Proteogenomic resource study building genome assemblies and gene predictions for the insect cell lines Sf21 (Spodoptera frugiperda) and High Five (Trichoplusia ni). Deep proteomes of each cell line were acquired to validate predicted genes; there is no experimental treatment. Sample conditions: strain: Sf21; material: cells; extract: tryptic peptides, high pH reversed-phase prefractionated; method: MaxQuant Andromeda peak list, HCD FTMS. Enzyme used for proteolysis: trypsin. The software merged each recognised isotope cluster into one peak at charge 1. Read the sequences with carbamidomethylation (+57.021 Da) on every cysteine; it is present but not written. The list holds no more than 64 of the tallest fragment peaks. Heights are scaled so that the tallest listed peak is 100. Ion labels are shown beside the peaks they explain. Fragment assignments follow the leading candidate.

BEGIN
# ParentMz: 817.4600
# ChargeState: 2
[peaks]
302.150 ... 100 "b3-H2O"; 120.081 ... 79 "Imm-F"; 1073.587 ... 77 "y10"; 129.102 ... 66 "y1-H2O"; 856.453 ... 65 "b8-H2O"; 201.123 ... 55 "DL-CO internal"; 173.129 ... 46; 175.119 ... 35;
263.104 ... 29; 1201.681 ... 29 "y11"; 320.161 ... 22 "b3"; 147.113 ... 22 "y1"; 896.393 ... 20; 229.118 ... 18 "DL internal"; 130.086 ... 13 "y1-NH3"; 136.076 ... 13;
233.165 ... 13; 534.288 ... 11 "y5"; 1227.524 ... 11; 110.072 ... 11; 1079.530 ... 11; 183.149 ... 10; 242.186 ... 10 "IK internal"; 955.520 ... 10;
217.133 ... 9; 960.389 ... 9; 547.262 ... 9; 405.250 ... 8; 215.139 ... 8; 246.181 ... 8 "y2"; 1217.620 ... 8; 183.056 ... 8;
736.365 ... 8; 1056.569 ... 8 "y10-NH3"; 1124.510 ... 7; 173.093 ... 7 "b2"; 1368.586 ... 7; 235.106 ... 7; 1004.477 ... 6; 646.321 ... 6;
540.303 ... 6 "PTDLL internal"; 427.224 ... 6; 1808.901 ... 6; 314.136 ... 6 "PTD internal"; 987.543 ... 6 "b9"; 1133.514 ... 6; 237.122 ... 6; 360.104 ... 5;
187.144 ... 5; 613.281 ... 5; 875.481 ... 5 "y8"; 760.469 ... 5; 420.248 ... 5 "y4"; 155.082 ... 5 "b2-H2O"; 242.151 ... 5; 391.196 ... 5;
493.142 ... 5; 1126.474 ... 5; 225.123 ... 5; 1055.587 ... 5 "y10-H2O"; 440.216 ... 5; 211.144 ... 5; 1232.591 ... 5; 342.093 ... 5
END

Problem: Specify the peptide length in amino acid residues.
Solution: Its length is 15 residues.

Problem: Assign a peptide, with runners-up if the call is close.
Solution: ATFIKPTDLLNSSVK
Match probability: 99%
Could also be: n/a

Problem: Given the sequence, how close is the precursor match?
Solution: Calculation gives m/z 817.4616, hence an error of -2.0 ppm.

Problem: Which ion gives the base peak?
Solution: m/z: 302.150 | Ion: b3-H2O | Description: the first 3 residues (ATF), charge 1+ after loss of water

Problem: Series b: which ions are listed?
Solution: b2, b3 and b9.

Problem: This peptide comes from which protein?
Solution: Peroxisomal membrane protein 11B (LOC118266012, A0A9R0CZS3, Spodoptera frugiperda), residues 150 to 164.